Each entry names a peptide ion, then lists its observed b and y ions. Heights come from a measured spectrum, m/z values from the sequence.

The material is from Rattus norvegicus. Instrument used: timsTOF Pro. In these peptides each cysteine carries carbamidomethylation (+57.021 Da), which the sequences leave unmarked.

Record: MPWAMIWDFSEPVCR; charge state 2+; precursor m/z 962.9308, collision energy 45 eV
<peaks>
415.18; 606 b3
434.22; 1000 y3
486.22; 687 b4
531.27; 939 y4
617.26; 646 b5
660.31; 556 y5
730.34; 626 b6
747.35; 273 y6
894.41; 404 y7
916.42; 232 b7
1009.44; 444 y8
1031.45; 323 b8
1178.52; 344 b9
1195.52; 424 y9
1265.55; 596 b10
1308.60; 303 y10
1394.59; 667 b11
1439.64; 212 y11
</peaks>

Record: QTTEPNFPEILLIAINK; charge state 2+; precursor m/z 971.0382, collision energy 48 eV
<peaks>
374.24; 1000 y3
445.28; 614 y4
460.20; 735 b4
671.45; 277 y6
784.53; 795 y7
818.37; 277 b7
1123.71; 108 y10
1157.55; 277 b10
1270.78; 650 y11
1481.87; 699 y13
</peaks>

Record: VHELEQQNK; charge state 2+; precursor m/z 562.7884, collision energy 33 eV
<peaks>
237.13; 564 b2
261.16; 1000 y2
366.18; 511 b3
517.27; 96 y4
608.30; 819 b5
646.32; 681 y5
759.40; 532 y6
864.42; 394 b7
888.44; 511 y7
978.46; 575 b8
1025.50; 713 y8
</peaks>

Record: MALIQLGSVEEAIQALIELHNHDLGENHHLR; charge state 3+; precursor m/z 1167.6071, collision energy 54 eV
<peaks>
316.17; 919 b3
429.25; 622 b4
557.31; 396 b5
670.40; 522 b6
671.32; 1000 y11^2
676.36; 567 y5
727.42; 559 b7
796.40; 378 y13^2
917.46; 856 y15^2
975.51; 180 y8
1073.55; 469 y18^2
1294.65; 504 y22^2
1387.70; 450 y24^2
1416.21; 703 y25^2
1472.75; 487 y26^2
1478.70; 189 y12
1538.78; 450 b28^2
</peaks>

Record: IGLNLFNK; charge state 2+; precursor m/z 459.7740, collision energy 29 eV
<peaks>
261.16; 400 y2
398.24; 814 b4
408.22; 648 y3
511.32; 400 b5
521.31; 490 y4
635.35; 400 y5
748.44; 317 y6
772.44; 317 b7
805.46; 1000 y7
</peaks>

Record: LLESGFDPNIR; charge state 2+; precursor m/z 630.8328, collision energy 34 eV
<peaks>
356.22; 808 b3
499.30; 224 y4
614.33; 240 y5
761.39; 664 y6
818.42; 736 y7
905.45; 1000 y8
1034.49; 480 y9
</peaks>